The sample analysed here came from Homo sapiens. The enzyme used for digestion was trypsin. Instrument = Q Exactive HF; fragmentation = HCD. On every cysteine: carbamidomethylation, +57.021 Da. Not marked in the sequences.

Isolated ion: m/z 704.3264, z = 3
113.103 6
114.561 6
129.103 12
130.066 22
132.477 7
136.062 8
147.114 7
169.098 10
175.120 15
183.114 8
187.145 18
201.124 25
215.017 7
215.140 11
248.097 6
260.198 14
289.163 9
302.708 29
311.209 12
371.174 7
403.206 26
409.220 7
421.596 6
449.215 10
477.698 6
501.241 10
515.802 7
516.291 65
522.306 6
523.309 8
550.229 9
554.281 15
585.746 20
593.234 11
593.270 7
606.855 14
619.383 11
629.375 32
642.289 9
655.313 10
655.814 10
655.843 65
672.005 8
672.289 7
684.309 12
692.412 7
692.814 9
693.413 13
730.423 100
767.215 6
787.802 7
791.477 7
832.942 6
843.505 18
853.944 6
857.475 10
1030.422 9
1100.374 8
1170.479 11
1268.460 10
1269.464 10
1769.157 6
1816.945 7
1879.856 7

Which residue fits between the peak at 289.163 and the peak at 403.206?
A gap of 114.043 fits asparagine (N), residue mass 114.043.

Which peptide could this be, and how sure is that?
GT[Phospho]PQT[Phospho]PKDDPAITLLNNR
Estimated confidence: 0.99

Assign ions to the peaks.
y1 = 175.120 | y2 = 289.163 | y3 = 403.206 | y4 = 516.291 | b10-H3PO4 2+ = 550.229 | b11-H3PO4 2+ = 585.746 | y5 = 629.375 | b12-H3PO4 2+ = 642.289 | b13-H3PO4 2+ = 692.814 | y6 = 730.423 | y7 = 843.505 | b9 = 1100.374 | b11-H3PO4 = 1170.479 | b11 = 1268.460 | b11 iso1 = 1269.464